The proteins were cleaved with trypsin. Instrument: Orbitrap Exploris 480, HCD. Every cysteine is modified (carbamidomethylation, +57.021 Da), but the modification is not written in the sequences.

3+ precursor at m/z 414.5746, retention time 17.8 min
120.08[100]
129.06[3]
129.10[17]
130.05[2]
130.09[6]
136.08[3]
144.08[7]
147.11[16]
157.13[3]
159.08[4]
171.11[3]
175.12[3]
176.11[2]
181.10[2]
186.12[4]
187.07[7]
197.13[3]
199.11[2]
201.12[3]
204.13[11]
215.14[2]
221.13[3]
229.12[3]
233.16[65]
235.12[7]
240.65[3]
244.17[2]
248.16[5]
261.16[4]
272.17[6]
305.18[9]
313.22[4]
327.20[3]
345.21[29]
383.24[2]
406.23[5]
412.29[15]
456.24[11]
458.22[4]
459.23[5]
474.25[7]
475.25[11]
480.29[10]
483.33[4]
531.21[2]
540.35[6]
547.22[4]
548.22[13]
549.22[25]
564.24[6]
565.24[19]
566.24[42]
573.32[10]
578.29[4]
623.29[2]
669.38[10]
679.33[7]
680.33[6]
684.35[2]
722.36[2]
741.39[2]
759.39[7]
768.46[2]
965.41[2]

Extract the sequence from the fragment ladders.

Taking the precursor at m/z 414.5746 with its charge of 3+, we get a neutral mass of 1240.702 Da.

y series, C-terminal residue first, counted from water plus a proton (19.018):
y1 147.11: +128.09 = K
y2 248.16: +101.05 = T
y3 345.21: +97.05 = P
y4 474.25: +129.04 = E
y5 573.32: +99.07 = V
y(n) 759.39: +186.07 = a mass that would fit W, or A + D, or E + G
From the last y ion up to MH+: 482.32 = an unresolved gap

b-ion ladder, read starting at the N-terminus, from a single proton (1.007):
b(n) 313.22: +312.21 = a gap consistent with R + R
b(n) 412.29: +99.07 = V
b(n) 483.33: +71.04 = A
b(n) 540.35: +57.02 = G
b(n) 669.38: +129.03 = E
b(n) 768.46: +99.08 = V

So far the sequence reads [312.21 Da]VAGEVEPTK, with masses in place of the unread parts.

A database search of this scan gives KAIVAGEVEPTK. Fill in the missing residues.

Gap 312.21 -> KAI (312.216)
Whole peptide: calculated 1240.703 Da, measured 1240.702.

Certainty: very strong
Ions assigned:
129.10  y1-H2O
130.09  y1-NH3
147.11  y1
229.12  y4-NH3++
233.16  b5-H2O++
248.16  y2
313.22  b3
327.20  y3-H2O
345.21  y3
412.29  b4
456.24  y4-H2O
474.25  y4
483.33  b5
540.35  b6
573.32  y5
669.38  b7
684.35  y6-H2O
759.39  y7
768.46  b8